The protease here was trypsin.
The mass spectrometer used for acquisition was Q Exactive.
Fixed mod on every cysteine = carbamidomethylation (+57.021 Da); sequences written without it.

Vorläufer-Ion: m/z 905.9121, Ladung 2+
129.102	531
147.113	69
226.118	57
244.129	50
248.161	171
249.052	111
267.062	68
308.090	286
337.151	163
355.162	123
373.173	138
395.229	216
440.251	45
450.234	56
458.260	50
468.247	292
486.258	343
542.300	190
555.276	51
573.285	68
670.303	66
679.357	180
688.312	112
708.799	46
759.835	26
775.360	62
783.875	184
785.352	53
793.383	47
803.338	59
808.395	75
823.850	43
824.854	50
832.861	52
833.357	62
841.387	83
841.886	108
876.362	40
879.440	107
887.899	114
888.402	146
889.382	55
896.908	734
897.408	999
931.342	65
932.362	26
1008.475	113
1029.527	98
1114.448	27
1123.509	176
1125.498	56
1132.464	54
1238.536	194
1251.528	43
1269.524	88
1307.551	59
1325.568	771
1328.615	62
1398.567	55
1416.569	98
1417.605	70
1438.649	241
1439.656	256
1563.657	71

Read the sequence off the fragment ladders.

A neutral mass of 1809.810 Da follows from the precursor at m/z 905.9121 with charge 2+.

Stepping through the y ions from the C-terminus, beginning from water plus a proton (19.018):
y1 147.113: +128.095 = K
y2 248.161: +101.048 = T
y3 395.229: +147.068 = F
y4 542.300: +147.071 = F
y5 679.357: +137.057 = H
y6 808.395: +129.038 = E
y7 879.440: +71.045 = A
y8 1008.475: +129.035 = E
y9 1123.509: +115.034 = D
y10 1238.536: +115.027 = D
y11 1325.568: +87.032 = S
y12 1438.649: +113.081 = L/I
Step from the last y ion to MH+: 372.17 = a mass that would fit W + W

Starting from a proton (1.007), the b series reads from the N-terminus:
b(n) 373.173: +372.166 = a mass that would fit W + W
b(n) 486.258: +113.085 = L/I
b(n) 573.285: +87.027 = S
b(n) 688.312: +115.027 = D
b(n) 803.338: +115.026 = D
b(n) 1132.464: +329.126 = a gap, left open
b(n) 1269.524: +137.060 = H
b(n) 1563.657: +294.133 = a mass that would fit F + F
Delta (MH+ - H2O - last b): 229.15 = perhaps K + T (order unknown)

Reading, N- to C-terminus: [372.166 Da]LSDDEAEHFFTK (unresolved stretches are given as masses). L stands for leucine or isoleucine, which have the same mass.

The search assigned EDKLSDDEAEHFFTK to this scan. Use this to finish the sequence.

The gap of 372.166 is EDK, calculated 372.164.
Calculated mass 1809.806 Da; observed 1809.810 Da.

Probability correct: 0.99
Identified fragments: 129.102 = y1-18, 147.113 = y1, 244.129 = int(DK), 248.161 = y2, 355.162 = b3-18, 373.173 = b3, 395.229 = y3, 458.260 = a4, 468.247 = b4-18, 486.258 = b4, 542.300 = y4, 555.276 = b5-18, 573.285 = b5, 670.303 = b6-18, 679.357 = y5, 688.312 = b6, 708.799 = b12(2+), 775.360 = y13-17(2+), 783.875 = y13(2+), 803.338 = b7, 808.395 = y6, 823.850 = b14-18(2+), 832.861 = b14(2+), 833.357 = b14(2+) 13C, 841.387 = y14(2+), 841.886 = y14(2+) 13C, 879.440 = y7, 896.908 = p-18(2+), 897.408 = p-17(2+), 1008.475 = y8, 1114.448 = b10-18, 1123.509 = y9, 1132.464 = b10, 1238.536 = y10, 1251.528 = b11-18, 1269.524 = b11, 1307.551 = y11-18, 1325.568 = y11, 1398.567 = b12-18, 1438.649 = y12, 1439.656 = y12 13C, 1563.657 = b13